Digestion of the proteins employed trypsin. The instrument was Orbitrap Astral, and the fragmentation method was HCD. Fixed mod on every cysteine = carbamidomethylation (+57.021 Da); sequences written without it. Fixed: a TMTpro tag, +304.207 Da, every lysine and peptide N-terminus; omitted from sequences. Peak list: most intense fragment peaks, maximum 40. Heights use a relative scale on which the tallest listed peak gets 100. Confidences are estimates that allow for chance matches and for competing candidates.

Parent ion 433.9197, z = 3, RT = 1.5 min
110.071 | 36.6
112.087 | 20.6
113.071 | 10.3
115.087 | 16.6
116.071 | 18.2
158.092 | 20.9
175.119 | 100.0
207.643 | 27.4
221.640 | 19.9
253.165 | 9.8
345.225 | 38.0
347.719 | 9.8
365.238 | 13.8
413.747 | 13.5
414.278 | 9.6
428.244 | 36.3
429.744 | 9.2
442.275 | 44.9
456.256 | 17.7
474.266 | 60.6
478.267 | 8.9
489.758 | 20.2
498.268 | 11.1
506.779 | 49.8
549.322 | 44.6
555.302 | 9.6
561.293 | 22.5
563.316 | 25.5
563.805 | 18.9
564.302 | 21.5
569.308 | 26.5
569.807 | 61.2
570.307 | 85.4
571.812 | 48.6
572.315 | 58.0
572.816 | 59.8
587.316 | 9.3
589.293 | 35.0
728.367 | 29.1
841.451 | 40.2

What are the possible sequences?
HLRDEGLR
Est. probability: 99%
Could also be: -

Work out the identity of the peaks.
y1 175.119, y3 345.225, y4 474.266, y5 589.293, y7^2+ 429.744, b1 442.275, b1^2+ 221.640, b4^2+ 413.747, b5^2+ 478.267, b6^2+ 506.779, b7^2+ 563.316, y1-NH3 158.092, y4-H2O 456.256, y6-NH3 728.367, y7-NH3 841.451, b3-NH3^2+ 347.719, b6-NH3^2+ 498.268, a1 414.278, precursor-NH3^3+ 428.244, imm H 110.071, imm R-NH3 112.087

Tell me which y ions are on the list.
y1, y3, y4, y5 and y7.

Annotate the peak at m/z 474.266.
m/z 474.266 corresponds to y4, i.e. the last 4 residues (EGLR), charge 1+.